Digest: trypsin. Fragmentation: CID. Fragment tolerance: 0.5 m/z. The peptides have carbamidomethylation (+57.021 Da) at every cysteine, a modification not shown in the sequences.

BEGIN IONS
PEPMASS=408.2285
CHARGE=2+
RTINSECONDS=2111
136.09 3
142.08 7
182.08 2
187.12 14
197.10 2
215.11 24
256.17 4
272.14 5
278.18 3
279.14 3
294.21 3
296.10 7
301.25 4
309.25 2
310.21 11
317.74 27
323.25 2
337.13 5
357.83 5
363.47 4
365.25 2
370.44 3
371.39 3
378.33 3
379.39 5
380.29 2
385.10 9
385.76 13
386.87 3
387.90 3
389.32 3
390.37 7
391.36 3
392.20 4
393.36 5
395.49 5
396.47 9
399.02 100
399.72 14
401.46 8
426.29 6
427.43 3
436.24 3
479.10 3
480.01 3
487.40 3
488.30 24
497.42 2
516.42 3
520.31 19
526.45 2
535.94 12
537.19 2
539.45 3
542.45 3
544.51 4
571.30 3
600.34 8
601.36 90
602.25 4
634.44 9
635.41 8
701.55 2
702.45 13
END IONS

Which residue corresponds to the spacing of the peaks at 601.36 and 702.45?
Peak-to-peak difference 101.09; matches threonine (T), residue mass 101.05.

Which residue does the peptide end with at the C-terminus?
Arginine, written R.

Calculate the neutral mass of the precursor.
The calculation (m/z − 1.00728) × 2 returns 814.442 Da.

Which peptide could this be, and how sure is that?
1) ITLSESR[Label:13C(6)15N(4)] (confidence 0.99)

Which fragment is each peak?
399.02 = prec-H2O(2+), 601.36 = y5, 215.11 = b2, 488.30 = y4, 187.12 = a2, 702.45 = y6, 310.21 = b3-H2O, 272.14 = y2, 602.25 = y5+i, 197.10 = b2-H2O

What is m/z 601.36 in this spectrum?
The signal at m/z 601.36 is annotated y5: the last 5 residues (LSESR), charge 1+.

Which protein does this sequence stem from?
Uncharacterized protein (NWMN_1341, A0A0H3KCR3), residues 17 to 23.